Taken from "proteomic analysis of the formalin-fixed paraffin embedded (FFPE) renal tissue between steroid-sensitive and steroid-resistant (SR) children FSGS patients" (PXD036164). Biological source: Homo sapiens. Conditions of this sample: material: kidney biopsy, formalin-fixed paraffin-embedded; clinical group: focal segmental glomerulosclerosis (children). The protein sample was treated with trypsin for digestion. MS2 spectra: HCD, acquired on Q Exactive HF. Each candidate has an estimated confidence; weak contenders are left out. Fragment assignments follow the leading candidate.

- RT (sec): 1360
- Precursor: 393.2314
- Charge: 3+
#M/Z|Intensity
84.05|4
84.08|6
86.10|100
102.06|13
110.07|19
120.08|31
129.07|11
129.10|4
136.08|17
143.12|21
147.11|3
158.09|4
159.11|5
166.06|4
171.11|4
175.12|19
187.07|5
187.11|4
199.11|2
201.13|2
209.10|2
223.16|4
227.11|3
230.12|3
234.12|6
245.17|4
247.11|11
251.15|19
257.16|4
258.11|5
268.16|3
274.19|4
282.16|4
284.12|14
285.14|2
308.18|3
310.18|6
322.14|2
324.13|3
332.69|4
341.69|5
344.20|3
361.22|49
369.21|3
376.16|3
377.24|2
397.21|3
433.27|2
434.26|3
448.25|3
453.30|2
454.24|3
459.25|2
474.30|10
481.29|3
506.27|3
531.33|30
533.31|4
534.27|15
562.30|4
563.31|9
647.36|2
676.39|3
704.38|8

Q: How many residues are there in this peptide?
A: The peptide is 11 residues long.

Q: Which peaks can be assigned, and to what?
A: y1 +R (175.12) | y2 +V (274.19) | y3 +S (361.22) | y4 +L (474.30) | y5 +G (531.33) | b2 +LH (251.15) | b5 +PEG (534.27) | b6 +L (647.36) | b7 +G (704.38) | y1-NH3 (158.09) | y2-NH3 (257.16) | y3-NH3 (344.20) | a2 (223.16) | a5 (506.27) | internal-GL-CO (143.12) | internal-SV-CO (159.11) | internal-GL (171.11) | internal-EG (187.07) | internal-SV (187.11) | internal-LS (201.13) | internal-PEG (284.12) | immonium E-H2O (84.05) | immonium L/I (86.10) | immonium E (102.06) | immonium H (110.07)

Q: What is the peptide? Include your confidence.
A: LHPEGLGLSVR
P(correct): 0.99

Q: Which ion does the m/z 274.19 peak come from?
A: That's y2 at m/z 274.19, in other words the last 2 residues (VR), charge 1+.

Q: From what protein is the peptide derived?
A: Harmonin (USH1C, Q9Y6N9), residues 93 to 103.

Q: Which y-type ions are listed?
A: y1, y2, y3, y4 and y5.